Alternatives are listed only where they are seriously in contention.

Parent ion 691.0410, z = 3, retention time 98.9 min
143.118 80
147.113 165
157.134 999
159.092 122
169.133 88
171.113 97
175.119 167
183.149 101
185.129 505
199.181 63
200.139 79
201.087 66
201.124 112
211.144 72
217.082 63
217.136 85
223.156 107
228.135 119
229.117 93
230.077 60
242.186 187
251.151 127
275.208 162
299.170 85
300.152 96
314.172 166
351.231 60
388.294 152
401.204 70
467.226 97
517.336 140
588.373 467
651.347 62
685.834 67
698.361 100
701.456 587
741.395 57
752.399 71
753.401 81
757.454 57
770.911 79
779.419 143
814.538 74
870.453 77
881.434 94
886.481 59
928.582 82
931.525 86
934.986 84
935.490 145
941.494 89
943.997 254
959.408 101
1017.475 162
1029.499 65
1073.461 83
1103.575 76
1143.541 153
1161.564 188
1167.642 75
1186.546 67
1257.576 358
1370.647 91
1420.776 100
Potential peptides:
1. ALDTLHTEFDNLLAELKK (prob. 0.99)
PTMs: none | Precursor error: +0.7 ppm | Intensity explained: 74% | Bonds covered: 15 of 17 | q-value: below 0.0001 | Protein: Group II decarboxylase family protein (MXAN_5012, Q1D2F6) | Organism: Myxococcus xanthus
Annotation:
143.118 80 ?
147.113 165 y1
157.134 999 a2
159.092 122 ?
169.133 88 ?
171.113 97 ?
175.119 167 ?
183.149 101 ?
185.129 505 b2
199.181 63 ?
200.139 79 int(NL-CO)
201.087 66 int(AE)
201.124 112 int(LD-CO)
211.144 72 ?
217.082 63 int(DT)
217.136 85 ?
223.156 107 int(LH-CO)
228.135 119 int(NL)
229.117 93 int(LD)
230.077 60 int(DN)
242.186 187 int(LK)
251.151 127 int(LH)
275.208 162 y2
299.170 85 ?
300.152 96 b3
314.172 166 int(LAE)
351.231 60 y6 2+
388.294 152 y3
401.204 70 b4
467.226 97 int(DTLH)
517.336 140 y4
588.373 467 y5
651.347 62 b6
685.834 67 b12 2+
698.361 100 ?
701.456 587 y6
741.395 57 ?
752.399 71 b7
753.401 81 ?
757.454 57 ?
770.911 79 y13-NH3 2+
779.419 143 y13 2+
814.538 74 y7
870.453 77 ?
881.434 94 b8
886.481 59 y15 2+
928.582 82 y8
931.525 86 ?
934.986 84 y16-H2O 2+
935.490 145 y16-NH3 2+
941.494 89 ?
943.997 254 y16 2+
959.408 101 ?
1017.475 162 ?
1029.499 65 ?
1073.461 83 ?
1103.575 76 ?
1143.541 153 b10
1161.564 188 ?
1167.642 75 ?
1186.546 67 ?
1257.576 358 b11
1370.647 91 b12
1420.776 100 y12

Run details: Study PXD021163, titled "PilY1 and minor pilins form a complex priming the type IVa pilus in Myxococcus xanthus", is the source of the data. Material from Myxococcus xanthus DK 1622 was analysed. Experimental condition: strain: DK1622 derivative. Protein digestion was performed with trypsin. The mass spectrometer was Q Exactive.